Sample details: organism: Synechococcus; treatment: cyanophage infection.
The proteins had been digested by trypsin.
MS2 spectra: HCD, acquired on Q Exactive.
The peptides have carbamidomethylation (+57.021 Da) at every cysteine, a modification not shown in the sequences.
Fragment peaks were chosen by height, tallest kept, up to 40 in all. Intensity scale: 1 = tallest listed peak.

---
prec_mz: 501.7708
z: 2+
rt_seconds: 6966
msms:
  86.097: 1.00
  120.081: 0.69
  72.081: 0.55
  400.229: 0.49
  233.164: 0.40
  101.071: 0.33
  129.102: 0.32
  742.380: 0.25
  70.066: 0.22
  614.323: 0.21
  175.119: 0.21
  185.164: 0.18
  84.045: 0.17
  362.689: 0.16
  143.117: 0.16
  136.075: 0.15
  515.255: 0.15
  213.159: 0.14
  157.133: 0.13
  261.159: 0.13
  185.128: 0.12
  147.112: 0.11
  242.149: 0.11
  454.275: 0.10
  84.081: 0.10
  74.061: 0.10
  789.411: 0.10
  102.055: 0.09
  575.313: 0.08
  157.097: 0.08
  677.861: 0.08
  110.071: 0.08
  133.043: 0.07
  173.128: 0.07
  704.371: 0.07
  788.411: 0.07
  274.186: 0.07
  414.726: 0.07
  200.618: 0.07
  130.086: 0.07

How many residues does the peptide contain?
It contains 9 residues.

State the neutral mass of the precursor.
A neutral mass of 1001.527 Da follows from (m/z − 1.00728) × 2.

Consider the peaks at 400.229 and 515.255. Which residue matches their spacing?
The step is 115.026; aspartate (D) has residue mass 115.027 and matches it.

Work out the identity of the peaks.
175.119 y1 +R; 400.229 y4 +PAG; 200.618 y4^2+; 515.255 y5 +D; 614.323 y6 +V; 742.380 y7 +Q; 261.159 b2 +FL; 362.689 y7-H2O^2+; 233.164 a2; 242.149 internal LQ; 70.066 P immonium; 72.081 V immonium; 84.045 Q-NH3 immonium; 86.097 L/I immonium; 101.071 Q immonium; 120.081 F immonium

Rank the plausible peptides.
FLQVDPAGR - very high